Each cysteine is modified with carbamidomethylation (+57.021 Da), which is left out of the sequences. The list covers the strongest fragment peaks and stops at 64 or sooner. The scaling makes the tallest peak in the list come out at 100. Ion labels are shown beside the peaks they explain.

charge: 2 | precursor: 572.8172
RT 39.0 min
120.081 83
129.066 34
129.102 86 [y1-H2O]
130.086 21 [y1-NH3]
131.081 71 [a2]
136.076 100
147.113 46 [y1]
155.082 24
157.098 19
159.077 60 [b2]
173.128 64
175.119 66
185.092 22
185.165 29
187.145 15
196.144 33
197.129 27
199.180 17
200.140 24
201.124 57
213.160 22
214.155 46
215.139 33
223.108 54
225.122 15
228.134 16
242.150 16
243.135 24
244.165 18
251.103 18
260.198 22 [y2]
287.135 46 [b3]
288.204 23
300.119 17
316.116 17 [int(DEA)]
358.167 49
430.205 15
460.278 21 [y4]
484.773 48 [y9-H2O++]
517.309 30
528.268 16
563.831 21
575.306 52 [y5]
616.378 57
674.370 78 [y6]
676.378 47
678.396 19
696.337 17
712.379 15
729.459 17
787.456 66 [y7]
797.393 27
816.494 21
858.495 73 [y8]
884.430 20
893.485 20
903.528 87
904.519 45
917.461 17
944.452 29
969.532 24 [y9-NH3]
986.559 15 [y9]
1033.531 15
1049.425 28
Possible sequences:
1) SAQAIVDEALK	0.99
Modifications: none | Molecular formula: C49H85N13O18 | Bonds covered: 8 of 10

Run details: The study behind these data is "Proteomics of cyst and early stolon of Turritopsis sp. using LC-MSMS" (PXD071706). Sample details: organism: Turritopsis sp; material: cyst; treatment: mechanical injury. Proteolytic enzyme: trypsin. The measurements used LTQ Orbitrap as the mass spectrometer and HCD for fragmentation.